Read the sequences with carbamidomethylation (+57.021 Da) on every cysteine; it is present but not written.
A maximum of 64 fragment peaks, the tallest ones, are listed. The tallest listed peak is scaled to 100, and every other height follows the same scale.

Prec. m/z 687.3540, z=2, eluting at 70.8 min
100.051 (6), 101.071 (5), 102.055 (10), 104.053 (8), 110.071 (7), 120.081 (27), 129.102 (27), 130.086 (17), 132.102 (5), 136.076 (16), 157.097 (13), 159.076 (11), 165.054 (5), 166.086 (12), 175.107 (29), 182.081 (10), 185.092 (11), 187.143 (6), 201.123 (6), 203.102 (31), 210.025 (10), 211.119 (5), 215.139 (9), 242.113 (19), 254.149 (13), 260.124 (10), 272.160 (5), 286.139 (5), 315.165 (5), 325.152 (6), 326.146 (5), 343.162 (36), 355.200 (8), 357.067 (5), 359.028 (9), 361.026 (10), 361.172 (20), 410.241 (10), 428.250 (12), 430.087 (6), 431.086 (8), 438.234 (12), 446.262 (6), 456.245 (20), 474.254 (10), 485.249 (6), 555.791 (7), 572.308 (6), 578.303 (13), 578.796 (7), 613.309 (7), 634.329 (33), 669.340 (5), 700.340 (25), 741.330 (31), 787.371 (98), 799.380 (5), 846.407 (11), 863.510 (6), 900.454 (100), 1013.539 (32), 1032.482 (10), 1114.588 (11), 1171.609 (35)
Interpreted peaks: 182.081 y1+; 485.249 y3+; 613.309 y4+; 700.340 y5+; 787.371 y6+; 900.454 y7+; 1013.539 y8+; 1114.588 y9+; 1171.609 y10+; 203.102 b2+; 260.124 b3+; 361.172 b4+; 474.254 b5+; 185.092 b2-H2O+; 242.113 b3-H2O+; 343.162 b4-H2O+; 456.245 b5-H2O+; 175.107 a2+; 446.262 a5+; 159.076 internal-TG; 187.143 internal-TI-CO; 201.123 internal-IS; 215.139 internal-TI; 254.149 internal-GTI-H2O; 272.160 internal-GTI; 101.071 immonium Q; 120.081 immonium F; 136.076 immonium Y
Assignment: TTGTIISSQRFY
Estimated probability: 0.99
PTMs: none
Chemical formula: C61H96N16O20
Calculated mass: 1372.6987 Da
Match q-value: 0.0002
Measured neutral mass: 1372.693 Da
Residues the ladder does not order: R10-F11

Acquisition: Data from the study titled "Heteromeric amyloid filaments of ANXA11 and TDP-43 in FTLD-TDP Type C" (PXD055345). Source species: Homo sapiens. The sample: material: prefrontal cortex, sarkosyl-insoluble filament extract; clinical group: FTLD-TDP type C; extract: sarkosyl-insoluble, chymotrypsin digest; fraction: 1. Cleaved with chymotrypsin. Spectra were acquired by HCD fragmentation; the instrument was Q Exactive Plus.